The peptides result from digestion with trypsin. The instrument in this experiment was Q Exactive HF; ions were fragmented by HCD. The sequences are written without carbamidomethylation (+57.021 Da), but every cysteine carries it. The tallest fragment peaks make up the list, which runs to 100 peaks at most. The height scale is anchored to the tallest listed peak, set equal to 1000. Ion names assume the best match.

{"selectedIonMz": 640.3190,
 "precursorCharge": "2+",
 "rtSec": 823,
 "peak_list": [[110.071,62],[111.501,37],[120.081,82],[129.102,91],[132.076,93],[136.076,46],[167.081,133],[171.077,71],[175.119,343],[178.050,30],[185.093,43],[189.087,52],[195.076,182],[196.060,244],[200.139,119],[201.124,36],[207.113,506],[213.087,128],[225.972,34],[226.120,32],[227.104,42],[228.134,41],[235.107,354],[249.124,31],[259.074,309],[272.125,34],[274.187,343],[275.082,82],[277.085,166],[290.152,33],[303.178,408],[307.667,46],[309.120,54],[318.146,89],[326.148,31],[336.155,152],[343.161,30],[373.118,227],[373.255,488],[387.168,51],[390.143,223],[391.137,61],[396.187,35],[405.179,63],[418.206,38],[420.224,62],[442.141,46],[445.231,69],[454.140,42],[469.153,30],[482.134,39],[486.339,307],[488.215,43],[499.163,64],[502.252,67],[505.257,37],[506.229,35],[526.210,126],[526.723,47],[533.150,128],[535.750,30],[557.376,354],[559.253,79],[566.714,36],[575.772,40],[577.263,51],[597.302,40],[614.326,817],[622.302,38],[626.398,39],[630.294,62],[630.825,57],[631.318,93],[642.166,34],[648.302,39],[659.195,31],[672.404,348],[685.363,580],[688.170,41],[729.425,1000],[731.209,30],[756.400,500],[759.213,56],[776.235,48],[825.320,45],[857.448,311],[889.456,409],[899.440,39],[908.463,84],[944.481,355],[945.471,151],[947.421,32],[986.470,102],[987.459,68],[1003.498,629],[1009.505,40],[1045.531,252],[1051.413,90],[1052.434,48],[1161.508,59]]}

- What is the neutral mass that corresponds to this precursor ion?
  From (m/z − 1.00728) × 2 we get 1278.623 Da.

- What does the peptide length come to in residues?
  Residues: 12.

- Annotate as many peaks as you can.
  614.33  y5
685.36  y6
207.11  a2
756.40  y7
303.18  y2
944.48  y9
235.11  b2
175.12  y1
857.45  y8
1045.53  y10
336.16  b3
631.32  p-H2O^2
318.15  b3-H2O
120.08  immonium F
405.18  b4-H2O
420.22  y8-H2O^2
577.26  b6-H2O
597.30  y5-NH3
648.30  b7-H2O
418.21  y3
506.23  b5-H2O
343.16  internal VDQ

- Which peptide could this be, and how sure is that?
  SFTSTAAPVDQR [99%]

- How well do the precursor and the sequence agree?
  Against the calculated m/z of 640.3175, the error is +2.4 ppm.